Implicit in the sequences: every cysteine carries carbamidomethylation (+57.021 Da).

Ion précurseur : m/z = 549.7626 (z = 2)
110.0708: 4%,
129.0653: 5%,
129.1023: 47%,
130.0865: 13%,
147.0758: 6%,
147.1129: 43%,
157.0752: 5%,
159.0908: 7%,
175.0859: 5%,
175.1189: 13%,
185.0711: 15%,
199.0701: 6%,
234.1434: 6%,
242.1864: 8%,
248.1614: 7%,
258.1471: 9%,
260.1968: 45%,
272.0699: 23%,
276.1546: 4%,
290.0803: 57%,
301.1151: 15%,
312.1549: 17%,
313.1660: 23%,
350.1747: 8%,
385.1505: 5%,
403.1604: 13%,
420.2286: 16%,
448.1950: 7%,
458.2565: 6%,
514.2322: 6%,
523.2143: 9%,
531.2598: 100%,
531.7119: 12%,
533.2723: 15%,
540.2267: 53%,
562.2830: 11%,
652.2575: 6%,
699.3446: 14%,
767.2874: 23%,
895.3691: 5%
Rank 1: ANDVHSSSGPK [90%]
Modified residues: none | Theoretical neutral mass: 1097.5102 Da | Cleavages seen: 4 of 10 | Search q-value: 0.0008 | Organism: Homo sapiens | Measured neutral mass: 1097.511 Da | Order taken from the database: A1-D3, S6-P10
Ions assigned:
ion	m/z
y1-18	129.1023
y1	147.1129
b3	301.1151
y7	699.3446
y1-17	130.0865
y6	562.2830
y7^2+	350.1747
imm H	110.0708

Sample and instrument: The study covers Homo sapiens and Mus musculus. Digested with trypsin. Data were collected with HCD fragmentation on Q Exactive.